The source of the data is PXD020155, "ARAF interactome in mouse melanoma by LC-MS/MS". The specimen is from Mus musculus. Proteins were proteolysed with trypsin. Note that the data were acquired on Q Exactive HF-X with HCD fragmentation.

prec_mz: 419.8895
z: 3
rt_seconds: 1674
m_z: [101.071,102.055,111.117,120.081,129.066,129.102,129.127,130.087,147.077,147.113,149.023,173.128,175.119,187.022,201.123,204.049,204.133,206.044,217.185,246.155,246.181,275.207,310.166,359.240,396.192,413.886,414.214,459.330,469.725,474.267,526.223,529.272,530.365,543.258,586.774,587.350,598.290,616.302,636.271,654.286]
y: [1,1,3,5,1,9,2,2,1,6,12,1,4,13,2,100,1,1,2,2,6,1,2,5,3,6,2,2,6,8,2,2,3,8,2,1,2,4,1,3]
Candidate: QEREQIDLAR
Est. probability: 99%
Modifications: none
Elemental formula: C51H88N18O19
Matched intensity: 20%
Bond coverage: 7 of 9
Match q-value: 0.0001
Protein: Coiled-coil domain-containing protein 9B (Ccdc9b, A3KGF9)
Species: Mus musculus
Neutral mass: 1256.647 Da
Order taken from the database: Q1-R3
Assigned peaks: [(101.07, "a1"), (102.06, "Imm-E"), (175.12, "y1"), (246.16, "y2"), (359.24, "y3"), (396.19, "b3-H2O"), (413.89, "precursor-H2O^3"), (414.21, "b3"), (474.27, "y4"), (526.22, "b4-NH3"), (543.26, "b4"), (587.35, "y5"), (654.29, "b5-NH3")]
Probable co-eluting peptide: ERSGVSLAALKK [z=3] - y1 147.11, y2 275.21, y4 459.33, b5 529.27, y5 530.37, b6 616.30